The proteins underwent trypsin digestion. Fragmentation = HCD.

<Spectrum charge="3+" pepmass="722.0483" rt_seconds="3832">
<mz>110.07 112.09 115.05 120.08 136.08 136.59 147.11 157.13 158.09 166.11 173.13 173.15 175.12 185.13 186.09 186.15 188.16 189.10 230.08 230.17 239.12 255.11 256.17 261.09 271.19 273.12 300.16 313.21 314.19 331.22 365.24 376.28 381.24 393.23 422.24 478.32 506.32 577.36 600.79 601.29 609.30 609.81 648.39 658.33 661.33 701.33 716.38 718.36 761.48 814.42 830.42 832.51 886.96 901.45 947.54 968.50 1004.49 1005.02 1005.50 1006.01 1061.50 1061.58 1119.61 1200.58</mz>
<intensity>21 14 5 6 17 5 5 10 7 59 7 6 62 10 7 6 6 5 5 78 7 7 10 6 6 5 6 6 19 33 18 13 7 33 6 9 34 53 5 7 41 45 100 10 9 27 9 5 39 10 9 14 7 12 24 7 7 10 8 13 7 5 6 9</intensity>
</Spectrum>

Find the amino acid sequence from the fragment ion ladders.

The precursor ion (m/z 722.0483, charge 3+) has a neutral mass of 2163.123 Da.

The y ladder begins at 19.018 (water plus a proton) and is read from the C-terminus:
y1 175.12: +156.10 = R
y2 331.22: +156.10 = R
y? 661.33: +330.11 = unidentified residues
y? 718.36: +57.03 = G
Remaining mass between the last y ion and MH+: 1445.77 = unidentified residues

b series read N-terminus first; origin at a proton (1.007):
b1 393.23: +392.22 = Y with the terminal +229.16
b2 506.32: +113.09 = L/I
b3 577.36: +71.04 = A
b4 648.39: +71.03 = A
b5 761.48: +113.09 = L/I
b6 832.51: +71.03 = A
b7 947.54: +115.03 = D
b? 1061.58: +114.04 = possibly N, or G + G

Given the precursor mass, the b ion at 1061.58 and the y ion at 718.36 break bonds that are 385.20 apart: unidentified residues

What the steps support is [TMT6plex]-YLAALAD[114.04][385.20]G[330.11]RR; they leave the rest open. L stands for leucine or isoleucine, which have the same mass.

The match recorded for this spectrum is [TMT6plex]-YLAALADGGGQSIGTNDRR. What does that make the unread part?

114.04: GG, 114.043 by calculation
385.20: GQSI, 385.196 by calculation
330.11: TND, 330.118 by calculation
Its calculated mass is 2163.124 Da, and the precursor gives 2163.123.

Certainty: 99%
Assignments: y1 (175.12); y2 (331.22); y2++ (166.11); y5 (661.33); y6 (718.36); y12++ (609.30); b1 (393.23); b2 (506.32); b3 (577.36); b4 (648.39); b5 (761.48); b6 (832.51); b7 (947.54); b9 (1061.58); y1-NH3 (158.09); y2-H2O (313.21); y2-NH3 (314.19); y6-NH3 (701.33); y7-NH3 (814.42); y8-NH3 (901.45); y12-NH3 (1200.58); y12-NH3++ (600.79); a1 (365.24); a2 (478.32); p-NH3+++ (716.38); GG internal (115.05); LA-CO internal (157.13); LA internal (185.13); GQ internal (186.09); ND internal (230.08); GQS-H2O internal (255.11); LAA internal (256.17); GQS internal (273.12); LAD internal (300.16); Imm-R-NH3 (112.09); Imm-Y (136.08); whole tag (230.17); y12-NH3++ isotope (601.29); y12++ isotope (609.81)